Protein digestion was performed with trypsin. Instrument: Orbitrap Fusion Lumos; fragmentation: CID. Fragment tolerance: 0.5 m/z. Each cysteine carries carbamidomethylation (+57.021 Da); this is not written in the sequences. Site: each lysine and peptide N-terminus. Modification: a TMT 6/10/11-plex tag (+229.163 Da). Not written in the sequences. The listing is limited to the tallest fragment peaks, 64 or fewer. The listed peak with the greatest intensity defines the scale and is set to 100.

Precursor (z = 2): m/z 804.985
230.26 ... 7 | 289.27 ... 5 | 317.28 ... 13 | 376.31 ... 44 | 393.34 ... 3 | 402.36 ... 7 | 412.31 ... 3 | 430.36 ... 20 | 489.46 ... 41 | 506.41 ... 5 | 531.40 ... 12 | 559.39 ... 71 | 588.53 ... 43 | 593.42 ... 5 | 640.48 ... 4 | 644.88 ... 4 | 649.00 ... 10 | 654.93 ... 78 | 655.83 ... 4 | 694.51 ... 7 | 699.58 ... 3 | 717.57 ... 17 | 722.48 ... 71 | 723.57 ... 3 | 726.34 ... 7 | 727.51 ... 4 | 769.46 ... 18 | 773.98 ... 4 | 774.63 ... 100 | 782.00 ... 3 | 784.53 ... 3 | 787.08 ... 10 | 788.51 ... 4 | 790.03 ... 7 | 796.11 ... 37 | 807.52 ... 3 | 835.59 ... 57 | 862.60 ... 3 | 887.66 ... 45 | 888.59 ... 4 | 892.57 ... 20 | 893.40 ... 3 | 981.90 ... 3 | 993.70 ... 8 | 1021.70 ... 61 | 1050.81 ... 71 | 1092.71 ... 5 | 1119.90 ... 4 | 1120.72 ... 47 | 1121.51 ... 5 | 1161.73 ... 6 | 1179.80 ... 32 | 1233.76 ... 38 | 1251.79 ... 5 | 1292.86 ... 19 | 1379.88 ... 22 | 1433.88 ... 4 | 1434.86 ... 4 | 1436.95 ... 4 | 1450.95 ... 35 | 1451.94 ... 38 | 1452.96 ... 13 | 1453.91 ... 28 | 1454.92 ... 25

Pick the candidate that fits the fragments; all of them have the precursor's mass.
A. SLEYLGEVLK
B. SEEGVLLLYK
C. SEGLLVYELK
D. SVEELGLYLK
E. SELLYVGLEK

A, i.e. SLEYLGEVLK. Matched b and y ions stand at 18 for A, 5 for B, 7 for C, 7 for D and 8 for E.

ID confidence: 0.99
Ion assignments: 376.31 y1 +K; 489.46 y2 +L; 588.53 y3 +V; 717.57 y4 +E; 774.63 y5 +G; 887.66 y6 +L; 1050.81 y7 +Y; 1179.80 y8 +E; 1292.86 y9 +L; 317.28 b1 +S; 430.36 b2 +L; 559.39 b3 +E; 722.48 b4 +Y; 835.59 b5 +L; 892.57 b6 +G; 1021.70 b7 +E; 1120.72 b8 +V; 1233.76 b9 +L; 699.58 y4-H2O; 1161.73 y8-H2O; 412.31 b2-H2O; 289.27 a1; 402.36 a2; 531.40 a3; 694.51 a4; 807.52 a5; 993.70 a7; 1092.71 a8; 796.11 precursor-H2O++; 723.57 b4 isotope; 888.59 y6 isotope; 893.40 b6 isotope